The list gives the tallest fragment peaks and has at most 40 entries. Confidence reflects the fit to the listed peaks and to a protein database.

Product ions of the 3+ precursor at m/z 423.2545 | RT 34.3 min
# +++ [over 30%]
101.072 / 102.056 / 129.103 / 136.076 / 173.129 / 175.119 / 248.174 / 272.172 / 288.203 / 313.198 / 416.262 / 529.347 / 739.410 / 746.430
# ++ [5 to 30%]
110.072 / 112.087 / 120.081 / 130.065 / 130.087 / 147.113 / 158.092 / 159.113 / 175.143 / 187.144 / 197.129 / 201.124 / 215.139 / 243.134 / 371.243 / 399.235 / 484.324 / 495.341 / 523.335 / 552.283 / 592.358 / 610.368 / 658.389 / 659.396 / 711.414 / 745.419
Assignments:
m/z 175.119: y1 +R
m/z 288.203: y2 +L
m/z 416.262: y3 +Q
m/z 529.347: y4 +I
m/z 658.389: y5 +E
m/z 745.419: y6 +S
m/z 313.198: b3 +GVR
m/z 523.335: b5 +PL
m/z 610.368: b6 +S
m/z 739.410: b7 +E
m/z 158.092: y1-NH3
m/z 399.235: y3-NH3
m/z 592.358: b6-H2O
m/z 129.103: a2
m/z 495.341: a5
m/z 711.414: a7
m/z 173.129: internal LS-CO
m/z 201.124: internal LS
m/z 215.139: internal EI-CO
m/z 243.134: internal EI
m/z 101.072: imm(Q)
m/z 102.056: imm(E)
m/z 112.087: imm(R-NH3)
Top candidate: GVRPLSEIQLR
Match confidence: almost certain
Alternative assignments: none in contention
Modifications: none | Chemical formula: C55H98N18O16 | Precursor mass error: +0.7 ppm | Bond coverage: 7 of 10 | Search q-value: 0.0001 | Observed mass: 1266.742 Da | Stretches of unproven order: G1-R3, P4-L5

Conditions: Peptides were produced with trypsin as the protease. Fragmented by HCD.